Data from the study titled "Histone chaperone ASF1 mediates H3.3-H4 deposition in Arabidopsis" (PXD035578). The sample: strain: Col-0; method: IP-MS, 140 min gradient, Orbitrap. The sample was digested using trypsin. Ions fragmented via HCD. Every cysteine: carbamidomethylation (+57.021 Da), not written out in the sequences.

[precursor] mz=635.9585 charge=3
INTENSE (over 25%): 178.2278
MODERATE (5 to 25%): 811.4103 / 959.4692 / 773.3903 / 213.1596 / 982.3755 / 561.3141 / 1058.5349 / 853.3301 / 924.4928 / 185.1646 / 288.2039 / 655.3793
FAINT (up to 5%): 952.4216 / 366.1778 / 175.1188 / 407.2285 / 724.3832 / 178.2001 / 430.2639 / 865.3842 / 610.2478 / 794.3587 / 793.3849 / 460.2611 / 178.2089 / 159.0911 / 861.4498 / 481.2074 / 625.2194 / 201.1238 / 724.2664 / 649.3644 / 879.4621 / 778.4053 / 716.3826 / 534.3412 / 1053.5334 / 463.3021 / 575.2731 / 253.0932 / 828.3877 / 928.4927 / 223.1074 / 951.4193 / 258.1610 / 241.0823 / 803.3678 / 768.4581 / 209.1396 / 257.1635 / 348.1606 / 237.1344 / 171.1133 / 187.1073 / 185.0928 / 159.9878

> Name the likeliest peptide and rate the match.
DIHDENEEISYTWVR (prob. 99%)

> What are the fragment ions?
y1 (175.1188) | y3 (460.2611) | y4 (561.3141) | y5 (724.3832) | y6 (811.4103) | y7 (924.4928) | y8 (1053.5334) | b3 (366.1778) | b4 (481.2074) | b5 (610.2478) | b7 (853.3301) | b8 (982.3755) | y2-NH3 (257.1635) | a2 (201.1238) | imm. W (159.0911)

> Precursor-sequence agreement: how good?
The mass error is -0.2 ppm, as the calculated m/z is 635.9586.

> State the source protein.
Protein PAF1 homolog (VIP2, F4HQA1), residues 452 to 466 (not unique: other genes encoding it, 2).